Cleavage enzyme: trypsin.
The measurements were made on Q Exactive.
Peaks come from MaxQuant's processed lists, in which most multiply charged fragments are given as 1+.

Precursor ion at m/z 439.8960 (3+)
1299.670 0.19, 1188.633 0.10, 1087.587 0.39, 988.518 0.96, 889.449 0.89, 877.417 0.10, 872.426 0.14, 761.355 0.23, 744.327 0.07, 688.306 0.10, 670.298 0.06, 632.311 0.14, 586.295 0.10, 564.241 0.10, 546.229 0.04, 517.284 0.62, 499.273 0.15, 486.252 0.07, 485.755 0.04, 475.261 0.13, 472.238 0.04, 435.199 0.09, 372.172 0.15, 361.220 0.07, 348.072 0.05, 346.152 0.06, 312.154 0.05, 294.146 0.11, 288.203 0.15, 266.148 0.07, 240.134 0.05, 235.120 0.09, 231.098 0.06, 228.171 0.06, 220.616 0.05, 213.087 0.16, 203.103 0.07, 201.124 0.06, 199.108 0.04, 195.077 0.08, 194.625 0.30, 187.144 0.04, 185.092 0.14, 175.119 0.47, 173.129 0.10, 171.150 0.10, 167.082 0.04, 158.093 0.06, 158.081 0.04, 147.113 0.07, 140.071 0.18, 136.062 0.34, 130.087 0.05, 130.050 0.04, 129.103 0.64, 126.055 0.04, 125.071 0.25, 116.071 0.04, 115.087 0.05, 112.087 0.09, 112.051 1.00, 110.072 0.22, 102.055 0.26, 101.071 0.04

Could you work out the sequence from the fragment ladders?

The precursor at m/z 439.8960, charge 3+, has a neutral mass of 1316.666 Da.

We read the y series from the C-terminus, starting from water plus a proton (19.018):
y1 175.119: +156.101 = R
y(n) 517.284: +342.165 = a gap (could be R + W, in either order)
y(n) 632.311: +115.027 = D
y(n) 761.355: +129.044 = E
y(n) 889.449: +128.094 = K
y(n) 988.518: +99.069 = V
y(n) 1087.587: +99.069 = V
y(n) 1188.633: +101.046 = T
Interval from the last y ion to the full peptide (MH+): 129.04 = E

Combined: ETVVKED{342.165}R. These steps give only the mass of each gap.

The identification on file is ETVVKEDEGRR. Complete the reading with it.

EGR accounts for the 342.165 gap (calc. 342.165).
The peptide's calculated mass is 1316.668 Da.

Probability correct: 0.99
Identified fragments:
- y1, 175.119
- y3++, 194.625
- y4, 517.284
- y5, 632.311
- y6, 761.355
- y7, 889.449
- y8, 988.518
- y9, 1087.587
- y10, 1188.633
- b2, 231.098
- y1-NH3, 158.093
- y4-H2O, 499.273
- y6-NH3, 744.327
- y6-H2O++, 372.172
- y7-NH3, 872.426
- y8-H2O++, 485.755
- y8-NH3++, 486.252
- b2-H2O, 213.087
- b3-H2O, 312.154
- a1, 102.055
- a2, 203.103
- internal-TV-CO, 173.129
- internal-TV, 201.124
- internal-VK, 228.171
- internal-VKED, 472.238
- imm R-NH3, 112.087